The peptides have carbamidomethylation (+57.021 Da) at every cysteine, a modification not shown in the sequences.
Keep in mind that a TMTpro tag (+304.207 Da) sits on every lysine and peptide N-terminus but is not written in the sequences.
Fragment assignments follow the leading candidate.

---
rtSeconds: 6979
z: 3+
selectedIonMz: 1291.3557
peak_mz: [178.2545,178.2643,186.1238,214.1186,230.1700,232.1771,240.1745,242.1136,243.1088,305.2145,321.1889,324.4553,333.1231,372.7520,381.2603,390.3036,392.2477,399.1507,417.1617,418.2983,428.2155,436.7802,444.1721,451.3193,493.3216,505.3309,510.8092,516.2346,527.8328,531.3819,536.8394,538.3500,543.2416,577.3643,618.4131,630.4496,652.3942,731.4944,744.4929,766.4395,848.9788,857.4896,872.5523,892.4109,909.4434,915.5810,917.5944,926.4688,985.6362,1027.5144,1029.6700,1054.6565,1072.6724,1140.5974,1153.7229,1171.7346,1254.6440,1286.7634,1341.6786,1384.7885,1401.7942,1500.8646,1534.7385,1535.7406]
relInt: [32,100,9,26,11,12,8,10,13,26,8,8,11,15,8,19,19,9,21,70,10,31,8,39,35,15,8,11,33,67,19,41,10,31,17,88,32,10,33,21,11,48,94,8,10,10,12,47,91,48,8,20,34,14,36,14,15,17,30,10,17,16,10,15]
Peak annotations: 451.3193 y1 +K, 538.3500 y2 +S, 652.3942 y3 +N, 766.4395 y4 +N, 926.4688 y5 +C, 1027.5144 y6 +T, 1140.5974 y7 +L, 1254.6440 y8 +N, 1341.6786 y9 +S, 418.2983 b1 +I, 531.3819 b2 +L, 630.4496 b3 +V, 744.4929 b4 +N, 872.5523 b5 +Q, 985.6362 b6 +L, 1072.6724 b7 +S, 1171.7346 b8 +V, 1286.7634 b9 +D, 1401.7942 b10 +D, 1500.8646 b11 +V, 909.4434 y5-17, 1054.6565 b7-18, 1153.7229 b8-18, 390.3036 a1, 186.1238 int(VN-28), 214.1186 int(VN), 243.1088 int(NQ), 333.1231 int(TCA), 417.1617 int(SVDD), 428.2155 int(DVNV), 444.1721 int(DDVN), 305.2145 whole tag
ID: ILVNQLSVDDVNVLTCATGTLSNLTCNNSK (confidence 99%)
Molecular formula: C151[13C]14H281N41[15N]4O56S2; Monoisotopic mass: 3871.0316 Da; Mass error: +3.5 ppm; Bond coverage: 20 of 29; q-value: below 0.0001; Protein: Junction plakoglobin (Jup, Q02257); Residues the ladder does not order: N12-L21

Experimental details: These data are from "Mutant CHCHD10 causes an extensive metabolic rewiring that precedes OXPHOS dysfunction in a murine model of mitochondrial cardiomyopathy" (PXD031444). Sampled organism(s): Mus musculus. Protein cleavage by trypsin. Measured on Orbitrap Fusion Lumos (HCD).